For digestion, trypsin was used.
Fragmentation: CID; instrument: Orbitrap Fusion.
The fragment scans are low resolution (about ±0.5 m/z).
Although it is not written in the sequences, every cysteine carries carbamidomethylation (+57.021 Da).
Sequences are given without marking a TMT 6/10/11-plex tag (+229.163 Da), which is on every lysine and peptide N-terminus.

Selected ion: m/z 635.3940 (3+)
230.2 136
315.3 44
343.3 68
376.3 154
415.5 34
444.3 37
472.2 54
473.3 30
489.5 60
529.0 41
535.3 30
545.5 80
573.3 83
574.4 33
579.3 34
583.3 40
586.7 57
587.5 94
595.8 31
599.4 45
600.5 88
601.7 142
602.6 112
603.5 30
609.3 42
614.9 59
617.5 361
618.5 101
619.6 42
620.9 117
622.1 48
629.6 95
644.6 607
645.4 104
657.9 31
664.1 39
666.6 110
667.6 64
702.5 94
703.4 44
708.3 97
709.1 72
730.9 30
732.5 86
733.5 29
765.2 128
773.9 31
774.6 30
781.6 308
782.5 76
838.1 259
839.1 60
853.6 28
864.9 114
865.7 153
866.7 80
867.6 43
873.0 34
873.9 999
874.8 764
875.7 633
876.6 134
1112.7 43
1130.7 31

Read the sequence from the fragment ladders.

The precursor, m/z 635.3940 with charge state 3+, has neutral mass 1903.160 Da.

The y-ion series, read from the C-terminus, with a start of 19.018 (water plus a proton):
y1 376.3: +357.3 = K(+229.16)
y2 489.5: +113.2 = L/I
y3 617.5: +128.0 = Q
y4 732.5: +115.0 = D
Delta mass, final y ion to intact peptide (MH+): 1171.7 = a gap, left open

b series from the N-terminal end, starting value H+ (1.007):
b1 343.3: +342.3 = L/I with the terminal +229.16
b2 444.3: +101.0 = T
b3 573.3: +129.0 = E
b4 702.5: +129.2 = E

Between the cleavages of b 702.5 and y 732.5, by the precursor mass: 470.2 = a gap that fits K(+229.16) + L/I (order open)

The steps fix LTEE[gap 470.2]DQLK, where a mass stands for residues that they leave open. Each L may be isoleucine.

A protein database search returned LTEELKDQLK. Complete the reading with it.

470.2: LK[+229.1629], 470.342 by calculation
The whole peptide comes to 1903.160 Da, against 1903.160 measured.

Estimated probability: 99%
Fragment assignments: 644.6 b7++; 617.5 y3; 781.6 y9++; 376.3 y1; 601.7 y6++; 765.2 b9++; 666.6 y7++; 618.5 y3 iso1; 708.3 b8++; 629.6 precursor-H2O+++; 702.5 b4; 600.5 y3-NH3; 732.5 y4; 573.3 b3; 545.5 y5++ or a3; 343.3 b1; 489.5 y2; 599.4 y3-H2O; 315.3 a1; 703.4 b4 iso1; 444.3 b2; 574.4 b3 iso1; 733.5 y4 iso1